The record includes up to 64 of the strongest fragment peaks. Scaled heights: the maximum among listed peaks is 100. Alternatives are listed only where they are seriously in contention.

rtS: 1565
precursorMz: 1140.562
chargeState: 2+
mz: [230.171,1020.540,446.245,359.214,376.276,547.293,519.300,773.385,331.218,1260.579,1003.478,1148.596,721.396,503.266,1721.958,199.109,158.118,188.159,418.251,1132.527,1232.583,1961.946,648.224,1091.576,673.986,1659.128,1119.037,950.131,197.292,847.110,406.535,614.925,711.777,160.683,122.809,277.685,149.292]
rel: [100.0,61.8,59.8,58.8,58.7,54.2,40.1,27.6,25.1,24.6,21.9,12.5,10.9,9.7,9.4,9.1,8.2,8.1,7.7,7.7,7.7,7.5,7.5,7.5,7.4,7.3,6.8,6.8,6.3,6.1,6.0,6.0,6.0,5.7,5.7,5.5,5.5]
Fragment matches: y_1 376.276, y_4 721.396, y_7 1020.540, y_8 1091.576, y_9 1148.596, b_1 359.214, b_2 446.245, b_3 547.293, b_5 773.385, b_7 1003.478, b_8 1132.527, b_10 1260.579, a_1 331.218, a_2 418.251, a_3 519.300, a_10 1232.583, internal-TP 199.109, whole tag 230.171
Interpretation: [TMT6plex]-ESTPETEEGAPTTSEEK[TMT6plex]
How sure: 99%
Modifications: a TMT 6/10/11-plex tag on the N-terminus and a TMT 6/10/11-plex tag on K17
Calculated monoisotopic mass: 2279.1058 Da
Backbone bonds with an ion: 10 of 16
Neutral mass: 2279.109 Da
Order not shown by the fragments: P4-E5, T6-E7, P11-T13, S14-E16

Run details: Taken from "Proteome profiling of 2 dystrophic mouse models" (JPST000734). Taxonomy: Mus musculus. Experimental condition: strain: C57BL/6 background; material: tibialis anterior muscle; health: mixed: healthy and Duchenne muscular dystrophy models; time: 80 weeks of age; multiplexed genotypes: wild type, mdx, mdx52 (3 mice each); fraction: IEF fraction 12. Proteolysis was carried out with trypsin. Measured on Q Exactive (HCD).